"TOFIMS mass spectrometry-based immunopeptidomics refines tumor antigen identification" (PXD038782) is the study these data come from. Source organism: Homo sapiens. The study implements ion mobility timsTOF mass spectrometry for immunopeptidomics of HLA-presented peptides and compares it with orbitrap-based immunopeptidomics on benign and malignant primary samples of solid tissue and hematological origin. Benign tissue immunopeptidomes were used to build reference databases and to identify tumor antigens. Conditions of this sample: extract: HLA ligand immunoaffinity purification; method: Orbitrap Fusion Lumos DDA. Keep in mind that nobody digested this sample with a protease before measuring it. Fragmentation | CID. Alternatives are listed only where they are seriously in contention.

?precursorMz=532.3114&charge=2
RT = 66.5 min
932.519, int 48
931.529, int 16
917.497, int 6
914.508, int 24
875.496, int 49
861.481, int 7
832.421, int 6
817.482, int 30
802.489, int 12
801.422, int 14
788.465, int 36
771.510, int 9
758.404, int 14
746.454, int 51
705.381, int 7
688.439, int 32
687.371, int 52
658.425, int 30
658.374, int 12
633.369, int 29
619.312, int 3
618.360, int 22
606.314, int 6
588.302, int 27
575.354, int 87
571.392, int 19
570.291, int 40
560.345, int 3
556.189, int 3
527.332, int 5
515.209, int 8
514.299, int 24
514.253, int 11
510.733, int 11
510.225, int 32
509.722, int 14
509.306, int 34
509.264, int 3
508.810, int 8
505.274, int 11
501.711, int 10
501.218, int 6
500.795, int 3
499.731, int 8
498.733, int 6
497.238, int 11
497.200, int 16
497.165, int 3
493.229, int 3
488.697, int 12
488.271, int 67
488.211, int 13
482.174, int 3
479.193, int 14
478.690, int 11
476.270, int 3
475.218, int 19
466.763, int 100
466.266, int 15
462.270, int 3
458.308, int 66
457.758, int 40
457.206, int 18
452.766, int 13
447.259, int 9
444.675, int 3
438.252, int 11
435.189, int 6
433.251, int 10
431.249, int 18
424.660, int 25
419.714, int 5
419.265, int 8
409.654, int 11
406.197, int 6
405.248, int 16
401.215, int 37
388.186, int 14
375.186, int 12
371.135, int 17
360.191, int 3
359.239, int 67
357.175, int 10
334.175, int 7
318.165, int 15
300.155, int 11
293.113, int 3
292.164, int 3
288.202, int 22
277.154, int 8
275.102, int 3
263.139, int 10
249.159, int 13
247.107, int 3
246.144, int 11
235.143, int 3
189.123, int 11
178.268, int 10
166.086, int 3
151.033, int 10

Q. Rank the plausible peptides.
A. EYLSLVARL - almost certain, 99%

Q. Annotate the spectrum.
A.
ion	m/z
b2-H2O	275.10
y2	288.20
b2	293.11
y3	359.24
b3-H2O	388.19
b3	406.20
b8-H2O++	457.76
y4	458.31
b8++	466.76
b4-H2O	475.22
b4	493.23
y5	571.39
b5-H2O	588.30
b5	606.31
y6	658.43
b6-H2O	687.37
b6	705.38
b7-H2O	758.40
y7	771.51
b8-H2O	914.51
b8	932.52
Probable co-eluting peptide: IYGLLKNPF, charge 2, m/z 532.81; its peaks: y1 166.09, y2 263.14, b2 277.15, b3 334.18, b4 447.26, y4 505.27, b5 560.35, y5 618.36, b6 688.44, y7 788.47